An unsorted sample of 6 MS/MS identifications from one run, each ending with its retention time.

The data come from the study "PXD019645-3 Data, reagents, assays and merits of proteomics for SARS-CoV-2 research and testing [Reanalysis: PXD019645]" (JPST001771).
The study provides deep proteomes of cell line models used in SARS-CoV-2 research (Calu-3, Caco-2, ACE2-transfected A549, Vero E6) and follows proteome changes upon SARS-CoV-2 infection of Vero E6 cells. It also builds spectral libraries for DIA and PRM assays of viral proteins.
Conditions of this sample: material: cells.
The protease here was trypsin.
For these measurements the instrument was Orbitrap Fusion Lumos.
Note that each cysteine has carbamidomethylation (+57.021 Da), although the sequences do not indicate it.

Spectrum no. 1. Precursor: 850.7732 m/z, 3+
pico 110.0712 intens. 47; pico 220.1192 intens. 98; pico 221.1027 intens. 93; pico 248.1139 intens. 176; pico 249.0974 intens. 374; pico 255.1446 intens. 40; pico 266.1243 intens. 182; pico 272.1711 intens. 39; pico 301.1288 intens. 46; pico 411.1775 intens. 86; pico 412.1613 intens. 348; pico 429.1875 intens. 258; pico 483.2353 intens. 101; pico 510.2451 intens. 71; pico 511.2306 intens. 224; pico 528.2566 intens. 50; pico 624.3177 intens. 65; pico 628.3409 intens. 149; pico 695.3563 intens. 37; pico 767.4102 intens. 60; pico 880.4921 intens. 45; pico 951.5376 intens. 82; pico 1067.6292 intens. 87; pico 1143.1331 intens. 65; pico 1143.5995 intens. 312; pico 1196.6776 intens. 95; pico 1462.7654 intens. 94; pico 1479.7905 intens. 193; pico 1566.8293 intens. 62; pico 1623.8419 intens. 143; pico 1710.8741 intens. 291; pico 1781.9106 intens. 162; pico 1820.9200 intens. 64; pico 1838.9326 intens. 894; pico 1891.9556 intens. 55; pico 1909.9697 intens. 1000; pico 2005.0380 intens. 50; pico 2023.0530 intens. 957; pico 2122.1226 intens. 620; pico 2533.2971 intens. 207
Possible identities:
#1 QHYVLAGASGSPGEEVAIRPSTAPR (prob. 99%)
Fragment matches: {"Imm-H": 110.0712, "b2-H2O": 248.1139, "b2-NH3": 249.0974, "y2-NH3": 255.1446, "b2": 266.1243, "y2": 272.1711, "internal-HY": 301.1288, "b3-H2O": 411.1775, "b3-NH3": 412.1613, "b3": 429.1875, "b4-H2O": 510.2451, "b4-NH3": 511.2306, "b4": 528.2566, "b5-NH3": 624.3177, "y6": 628.3409, "b6-NH3": 695.3563, "y7-NH3": 767.4102, "y8-NH3": 880.4921, "y9-NH3": 951.5376, "y10": 1067.6292, "y11": 1196.6776, "y14-NH3": 1462.7654, "y14": 1479.7905, "y15": 1566.8293, "y16": 1623.8419, "y17": 1710.8741, "y18": 1781.9106, "y19-H2O": 1820.9200, "y19": 1838.9326, "y20-H2O": 1891.9556, "y20": 1909.9697, "y21-H2O": 2005.0380, "y21": 2023.0530, "y22": 2122.1226}
RT: 7.9 min

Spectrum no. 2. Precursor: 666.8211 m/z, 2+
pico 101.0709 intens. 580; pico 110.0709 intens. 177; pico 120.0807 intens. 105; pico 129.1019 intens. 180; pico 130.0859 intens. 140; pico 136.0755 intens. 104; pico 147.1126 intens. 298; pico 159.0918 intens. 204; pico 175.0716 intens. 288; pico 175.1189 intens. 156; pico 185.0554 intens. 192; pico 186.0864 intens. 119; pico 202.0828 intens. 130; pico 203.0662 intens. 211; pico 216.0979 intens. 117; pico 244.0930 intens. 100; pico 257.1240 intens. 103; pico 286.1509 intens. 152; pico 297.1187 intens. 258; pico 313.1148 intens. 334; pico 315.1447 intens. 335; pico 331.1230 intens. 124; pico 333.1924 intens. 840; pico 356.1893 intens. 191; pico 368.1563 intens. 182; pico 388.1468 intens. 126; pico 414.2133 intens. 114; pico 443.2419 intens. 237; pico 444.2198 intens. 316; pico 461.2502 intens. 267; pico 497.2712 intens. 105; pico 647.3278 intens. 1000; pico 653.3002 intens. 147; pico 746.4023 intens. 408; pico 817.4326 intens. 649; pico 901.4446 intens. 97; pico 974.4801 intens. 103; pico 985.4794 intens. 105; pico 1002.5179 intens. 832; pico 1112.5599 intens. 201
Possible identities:
#1 DSQGQAVWQWK (prob. 99%)
Fragment matches: {"Imm-Q": 101.0709, "y1-H2O": 129.1019, "y1-NH3": 130.0859, "y1": 147.1126, "Imm-W": 159.0918, "a2": 175.0716, "b2-H2O": 185.0554, "internal-QG": 186.0864, "b2": 203.0662, "internal-SQ": 216.0979, "internal-GQA": 257.1240, "b3-H2O": 313.1148, "internal-WQ": 315.1447, "b3": 331.1230, "y2": 333.1924, "b4": 388.1468, "internal-VWQ": 414.2133, "y3-H2O": 443.2419, "y3-NH3": 444.2198, "y3": 461.2502, "y4": 647.3278, "y5": 746.4023, "y6": 817.4326, "y8-NH3": 985.4794, "y8": 1002.5179}
RT: 10.7 min

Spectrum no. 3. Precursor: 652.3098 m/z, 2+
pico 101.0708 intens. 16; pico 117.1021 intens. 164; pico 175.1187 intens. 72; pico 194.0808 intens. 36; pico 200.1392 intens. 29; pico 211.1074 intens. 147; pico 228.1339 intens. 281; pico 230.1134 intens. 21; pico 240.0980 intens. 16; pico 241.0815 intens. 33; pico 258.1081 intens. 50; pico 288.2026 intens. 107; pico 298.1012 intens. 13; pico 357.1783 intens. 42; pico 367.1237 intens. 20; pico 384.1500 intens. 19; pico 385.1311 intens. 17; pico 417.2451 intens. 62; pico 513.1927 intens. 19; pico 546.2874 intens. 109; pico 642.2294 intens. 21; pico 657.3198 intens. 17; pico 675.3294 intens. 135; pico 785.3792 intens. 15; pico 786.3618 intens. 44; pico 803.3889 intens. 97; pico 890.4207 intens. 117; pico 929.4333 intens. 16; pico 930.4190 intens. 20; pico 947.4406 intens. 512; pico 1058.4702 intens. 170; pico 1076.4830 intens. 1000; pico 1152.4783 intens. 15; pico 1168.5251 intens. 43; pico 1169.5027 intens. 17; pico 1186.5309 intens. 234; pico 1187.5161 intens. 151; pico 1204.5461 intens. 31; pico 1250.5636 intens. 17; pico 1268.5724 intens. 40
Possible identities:
#1 VQEGSQEEELR (prob. 99%)
Fragment matches: {"Imm-Q": 101.0708, "y1": 175.1187, "a2": 200.1392, "b2-NH3": 211.1074, "b2": 228.1339, "internal-QE-CO": 230.1134, "internal-QE-H2O": 240.0980, "internal-QE": 258.1081, "y2": 288.2026, "b3": 357.1783, "y3": 417.2451, "y4": 546.2874, "y5-H2O": 657.3198, "y5": 675.3294, "y6-H2O": 785.3792, "y6-NH3": 786.3618, "y6": 803.3889, "y7": 890.4207, "y8-H2O": 929.4333, "y8-NH3": 930.4190, "y8": 947.4406, "y9-H2O": 1058.4702, "y9": 1076.4830, "y10-H2O": 1186.5309, "y10-NH3": 1187.5161, "y10": 1204.5461}
RT: 4.4 min

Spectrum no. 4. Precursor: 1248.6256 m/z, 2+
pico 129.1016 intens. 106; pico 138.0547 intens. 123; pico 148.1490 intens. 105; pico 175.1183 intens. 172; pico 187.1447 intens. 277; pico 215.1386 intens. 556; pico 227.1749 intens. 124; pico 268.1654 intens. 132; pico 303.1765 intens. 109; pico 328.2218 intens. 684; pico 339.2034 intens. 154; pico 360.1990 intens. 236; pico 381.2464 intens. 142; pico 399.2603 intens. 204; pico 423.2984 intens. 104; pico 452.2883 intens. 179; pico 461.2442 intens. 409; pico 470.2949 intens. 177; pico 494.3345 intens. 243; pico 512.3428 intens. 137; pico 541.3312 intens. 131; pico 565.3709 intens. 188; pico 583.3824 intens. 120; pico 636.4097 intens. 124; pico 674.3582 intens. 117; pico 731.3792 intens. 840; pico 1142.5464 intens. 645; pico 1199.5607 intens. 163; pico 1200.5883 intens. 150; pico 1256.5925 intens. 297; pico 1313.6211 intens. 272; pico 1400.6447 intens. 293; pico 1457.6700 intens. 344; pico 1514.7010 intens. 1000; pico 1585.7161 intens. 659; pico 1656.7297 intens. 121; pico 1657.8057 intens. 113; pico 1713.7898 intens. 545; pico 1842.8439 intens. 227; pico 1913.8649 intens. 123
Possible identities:
#1 TLLLAAAEGAAGGSGGGPGGAEGGGVTGGAR (prob. 99%)
Fragment matches: {"y1": 175.1183, "a2": 187.1447, "b2": 215.1386, "internal-LL": 227.1749, "y3": 303.1765, "b3": 328.2218, "y4": 360.1990, "b4-H2O": 423.2984, "y5": 461.2442, "b5-H2O": 494.3345, "b5": 512.3428, "b6-H2O": 565.3709, "b6": 583.3824, "b7-H2O": 636.4097, "y8": 674.3582, "y9": 731.3792, "y14": 1142.5464, "y15": 1199.5607, "y16": 1256.5925, "y17": 1313.6211, "y18": 1400.6447, "y19": 1457.6700, "y20": 1514.7010, "y21": 1585.7161, "y23": 1713.7898, "y24": 1842.8439, "y25": 1913.8649}
RT: 11.4 min

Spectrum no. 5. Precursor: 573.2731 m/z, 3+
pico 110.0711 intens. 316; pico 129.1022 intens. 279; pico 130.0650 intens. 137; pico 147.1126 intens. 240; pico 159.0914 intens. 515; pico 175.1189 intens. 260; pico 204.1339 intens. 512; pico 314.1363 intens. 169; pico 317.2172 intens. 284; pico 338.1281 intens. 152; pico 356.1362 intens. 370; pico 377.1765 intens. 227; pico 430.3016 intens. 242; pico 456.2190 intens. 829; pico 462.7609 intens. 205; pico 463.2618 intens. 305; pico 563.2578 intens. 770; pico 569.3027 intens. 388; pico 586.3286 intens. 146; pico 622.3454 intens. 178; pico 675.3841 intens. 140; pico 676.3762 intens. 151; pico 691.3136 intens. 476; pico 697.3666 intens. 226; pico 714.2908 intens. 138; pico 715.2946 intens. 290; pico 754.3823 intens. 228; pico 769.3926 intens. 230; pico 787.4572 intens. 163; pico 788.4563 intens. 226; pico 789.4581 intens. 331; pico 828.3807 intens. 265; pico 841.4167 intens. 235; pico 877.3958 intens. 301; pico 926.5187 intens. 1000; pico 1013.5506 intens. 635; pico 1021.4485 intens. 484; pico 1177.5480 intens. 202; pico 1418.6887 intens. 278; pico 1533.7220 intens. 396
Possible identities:
#1 RSPDLQGSWQWSDR (prob. 99%)
Fragment matches: {"Imm-W": 159.0914, "y1": 175.1189, "y3": 377.1765, "b4": 456.2190, "y4": 563.2578, "b5": 569.3027, "y5": 691.3136, "b6": 697.3666, "b7": 754.3823, "b8": 841.4167, "y6": 877.3958, "y8": 1021.4485}
RT: 8.7 min

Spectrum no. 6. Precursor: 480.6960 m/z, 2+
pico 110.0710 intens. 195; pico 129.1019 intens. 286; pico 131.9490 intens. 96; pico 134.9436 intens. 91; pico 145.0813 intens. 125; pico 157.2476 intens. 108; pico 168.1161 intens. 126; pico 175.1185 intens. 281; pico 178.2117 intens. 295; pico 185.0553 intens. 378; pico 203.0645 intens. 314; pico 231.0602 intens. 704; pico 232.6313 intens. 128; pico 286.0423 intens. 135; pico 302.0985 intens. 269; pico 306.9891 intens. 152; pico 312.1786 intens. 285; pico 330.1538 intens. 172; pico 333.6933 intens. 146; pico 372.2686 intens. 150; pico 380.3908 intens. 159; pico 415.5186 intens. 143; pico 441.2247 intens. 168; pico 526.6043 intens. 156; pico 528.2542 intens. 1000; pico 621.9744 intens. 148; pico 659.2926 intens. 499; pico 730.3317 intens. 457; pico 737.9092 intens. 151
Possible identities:
#1 DDAMSEHR (prob. 99%)
Fragment matches: {"Imm-H": 110.0710, "y1": 175.1185, "a2": 203.0645, "b2": 231.0602, "b3": 302.0985, "y2": 312.1786, "y5^2": 330.1538, "y3": 441.2247, "y4": 528.2542, "y5": 659.2926, "y6": 730.3317}
RT: 2.5 min